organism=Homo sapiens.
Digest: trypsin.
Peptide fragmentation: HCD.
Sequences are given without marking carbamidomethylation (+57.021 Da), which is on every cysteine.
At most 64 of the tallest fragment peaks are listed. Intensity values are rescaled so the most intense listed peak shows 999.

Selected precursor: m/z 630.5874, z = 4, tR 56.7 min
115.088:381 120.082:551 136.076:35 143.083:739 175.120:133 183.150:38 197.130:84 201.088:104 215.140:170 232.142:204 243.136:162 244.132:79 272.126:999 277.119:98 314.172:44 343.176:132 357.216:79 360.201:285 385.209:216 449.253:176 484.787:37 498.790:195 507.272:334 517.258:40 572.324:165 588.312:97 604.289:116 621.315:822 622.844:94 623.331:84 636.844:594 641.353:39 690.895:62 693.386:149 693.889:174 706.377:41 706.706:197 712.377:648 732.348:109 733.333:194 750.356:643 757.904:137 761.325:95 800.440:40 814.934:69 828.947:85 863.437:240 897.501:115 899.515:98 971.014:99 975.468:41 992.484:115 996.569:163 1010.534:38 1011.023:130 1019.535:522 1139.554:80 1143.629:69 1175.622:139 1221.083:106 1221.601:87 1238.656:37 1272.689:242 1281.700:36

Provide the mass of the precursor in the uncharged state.
The value is 2518.320 Da, the product of (m/z − 1.00728) and 4.

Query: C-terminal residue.
R, arginine.

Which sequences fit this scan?
AAELPPGNYRLVVFELENFQGR, very strong, 99%

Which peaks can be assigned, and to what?
115.088 -> a2, 120.082 -> immonium F, 136.076 -> immonium Y, 143.083 -> b2, 175.120 -> y1, 201.088 -> int AE, 215.140 -> int EL-CO, 232.142 -> y2, 243.136 -> int EL, 244.132 -> a3, 272.126 -> b3, 277.119 -> int FE, 314.172 -> int AEL, 343.176 -> y3-NH3, 357.216 -> a4, 360.201 -> y3, 385.209 -> b4, 507.272 -> y4, 604.289 -> y5-NH3, 621.315 -> y5, 641.353 -> b12^2, 690.895 -> b13^2, 712.377 -> y18^3, 732.348 -> y6-H2O, 733.333 -> y6-NH3, 750.356 -> y6, 828.947 -> b15^2, 863.437 -> y7, 971.014 -> y16^2, 975.468 -> y8-NH3, 992.484 -> y8, 1010.534 -> y17-H2O^2, 1011.023 -> y17-NH3^2, 1019.535 -> y17^2, 1139.554 -> y9, 1221.601 -> y10-NH3, 1281.700 -> b12